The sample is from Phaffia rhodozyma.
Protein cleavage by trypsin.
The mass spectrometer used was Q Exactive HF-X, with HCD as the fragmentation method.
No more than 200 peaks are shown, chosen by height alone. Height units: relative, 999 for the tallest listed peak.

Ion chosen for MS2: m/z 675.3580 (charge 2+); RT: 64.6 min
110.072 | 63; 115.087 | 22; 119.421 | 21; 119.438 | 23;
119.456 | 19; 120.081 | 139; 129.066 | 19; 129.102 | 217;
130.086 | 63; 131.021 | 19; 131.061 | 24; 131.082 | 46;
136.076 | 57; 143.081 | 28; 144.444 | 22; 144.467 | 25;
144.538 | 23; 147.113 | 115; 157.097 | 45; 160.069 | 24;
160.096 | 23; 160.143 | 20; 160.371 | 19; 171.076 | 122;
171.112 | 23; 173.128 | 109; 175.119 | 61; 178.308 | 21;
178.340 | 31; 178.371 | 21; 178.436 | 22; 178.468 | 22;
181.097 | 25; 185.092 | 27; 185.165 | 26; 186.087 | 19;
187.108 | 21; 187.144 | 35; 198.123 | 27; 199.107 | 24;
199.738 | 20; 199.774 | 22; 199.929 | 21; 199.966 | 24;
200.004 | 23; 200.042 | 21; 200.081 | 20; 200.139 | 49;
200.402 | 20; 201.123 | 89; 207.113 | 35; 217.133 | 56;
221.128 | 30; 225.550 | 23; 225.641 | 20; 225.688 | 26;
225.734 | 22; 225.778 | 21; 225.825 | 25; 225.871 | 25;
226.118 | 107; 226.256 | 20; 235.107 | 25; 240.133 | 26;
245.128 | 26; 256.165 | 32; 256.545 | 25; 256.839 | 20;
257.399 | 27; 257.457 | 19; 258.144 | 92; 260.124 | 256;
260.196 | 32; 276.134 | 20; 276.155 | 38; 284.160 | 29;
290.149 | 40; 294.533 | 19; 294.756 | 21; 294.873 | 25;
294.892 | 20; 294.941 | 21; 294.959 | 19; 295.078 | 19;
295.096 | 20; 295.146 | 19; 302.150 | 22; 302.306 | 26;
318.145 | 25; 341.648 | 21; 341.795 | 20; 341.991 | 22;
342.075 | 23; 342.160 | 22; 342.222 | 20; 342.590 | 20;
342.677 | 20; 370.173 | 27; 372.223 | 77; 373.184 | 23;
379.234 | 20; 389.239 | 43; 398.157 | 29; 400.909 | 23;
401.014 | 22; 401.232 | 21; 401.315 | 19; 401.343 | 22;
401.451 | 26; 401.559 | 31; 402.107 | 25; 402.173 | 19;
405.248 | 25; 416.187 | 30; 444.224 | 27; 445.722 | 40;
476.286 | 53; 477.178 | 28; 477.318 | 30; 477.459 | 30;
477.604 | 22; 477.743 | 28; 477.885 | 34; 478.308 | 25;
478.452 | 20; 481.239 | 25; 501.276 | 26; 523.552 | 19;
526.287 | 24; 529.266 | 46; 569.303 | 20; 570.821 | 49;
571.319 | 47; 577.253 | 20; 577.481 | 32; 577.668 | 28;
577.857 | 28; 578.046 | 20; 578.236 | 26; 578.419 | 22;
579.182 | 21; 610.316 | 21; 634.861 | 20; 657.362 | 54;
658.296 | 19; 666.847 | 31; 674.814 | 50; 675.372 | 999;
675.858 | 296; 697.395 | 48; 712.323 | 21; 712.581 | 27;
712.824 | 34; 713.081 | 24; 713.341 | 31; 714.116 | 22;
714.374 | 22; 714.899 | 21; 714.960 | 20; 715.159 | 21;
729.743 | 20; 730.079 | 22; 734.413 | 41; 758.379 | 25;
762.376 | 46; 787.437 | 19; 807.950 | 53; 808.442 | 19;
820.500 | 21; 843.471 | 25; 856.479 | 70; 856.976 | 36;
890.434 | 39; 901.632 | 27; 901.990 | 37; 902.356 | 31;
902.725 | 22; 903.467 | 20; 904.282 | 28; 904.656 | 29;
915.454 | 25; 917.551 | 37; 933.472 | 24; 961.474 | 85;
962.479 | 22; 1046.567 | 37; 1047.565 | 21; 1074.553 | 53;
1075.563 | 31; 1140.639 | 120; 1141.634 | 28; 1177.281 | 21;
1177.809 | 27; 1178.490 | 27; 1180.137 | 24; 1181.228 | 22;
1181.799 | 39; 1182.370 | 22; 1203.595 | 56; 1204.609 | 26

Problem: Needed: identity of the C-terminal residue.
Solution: Lysine (K)

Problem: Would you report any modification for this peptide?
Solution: No, nothing to report.

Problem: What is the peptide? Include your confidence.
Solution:
* TRDLFEQALEK: 0.98

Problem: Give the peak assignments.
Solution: 120.081 -> immonium F; 129.102 -> y1-H2O; 130.086 -> y1-NH3; 147.113 -> y1; 258.144 -> y2-H2O; 276.155 -> y2; 373.184 -> b3; 389.239 -> y3; 445.722 -> b7++; 481.239 -> b8++; 529.266 -> b9-NH3++; 666.847 -> parent-NH3++; 762.376 -> b6; 890.434 -> b7; 933.472 -> a8; 961.474 -> b8; 962.479 -> b8 isotope; 1046.567 -> a9; 1047.565 -> a9 isotope; 1074.553 -> b9; 1075.563 -> b9 isotope; 1203.595 -> b10
Likely also present: TVSPQPPPLAPFGAAKPSISQQKPQK [z=4] - 201.123 -> b2; 372.223 -> y3; 610.316 -> b6; 843.471 -> y7; 1140.639 -> y10